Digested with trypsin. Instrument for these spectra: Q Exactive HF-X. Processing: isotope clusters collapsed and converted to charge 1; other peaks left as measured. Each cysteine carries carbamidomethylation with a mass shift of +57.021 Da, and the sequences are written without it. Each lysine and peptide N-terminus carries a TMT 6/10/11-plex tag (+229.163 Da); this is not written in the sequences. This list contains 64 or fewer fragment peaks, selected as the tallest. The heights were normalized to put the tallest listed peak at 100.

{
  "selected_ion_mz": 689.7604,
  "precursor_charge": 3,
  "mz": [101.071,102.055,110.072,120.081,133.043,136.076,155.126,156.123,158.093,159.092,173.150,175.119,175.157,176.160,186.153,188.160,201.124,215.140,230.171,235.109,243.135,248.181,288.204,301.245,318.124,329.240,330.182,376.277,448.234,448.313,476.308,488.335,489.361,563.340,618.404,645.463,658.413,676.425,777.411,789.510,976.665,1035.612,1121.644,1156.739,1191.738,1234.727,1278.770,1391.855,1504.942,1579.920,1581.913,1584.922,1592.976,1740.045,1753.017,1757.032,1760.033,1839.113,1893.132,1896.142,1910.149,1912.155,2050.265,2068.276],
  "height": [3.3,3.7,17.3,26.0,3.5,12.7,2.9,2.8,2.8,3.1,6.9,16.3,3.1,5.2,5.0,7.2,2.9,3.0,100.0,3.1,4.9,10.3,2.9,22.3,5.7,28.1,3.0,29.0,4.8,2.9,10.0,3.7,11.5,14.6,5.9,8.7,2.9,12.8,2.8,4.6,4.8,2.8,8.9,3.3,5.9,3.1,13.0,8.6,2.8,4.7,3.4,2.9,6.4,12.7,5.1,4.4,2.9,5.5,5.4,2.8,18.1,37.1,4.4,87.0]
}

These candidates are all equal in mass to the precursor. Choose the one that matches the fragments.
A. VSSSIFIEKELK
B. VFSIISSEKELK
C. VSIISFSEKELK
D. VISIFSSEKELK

B.

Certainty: very high
Fragment matches: 102.055 [imm. E], 120.081 [imm. F], 230.171 [intact tag], 301.245 [a1], 329.240 [b1], 376.277 [y1], 448.313 [a2], 476.308 [b2], 488.335 [y4++], 489.361 [y2], 563.340 [b3], 618.404 [y3], 658.413 [b4-H2O], 676.425 [b4], 789.510 [b5], 1191.738 [y6], 1278.770 [y7], 1391.855 [y8], 1504.942 [y9]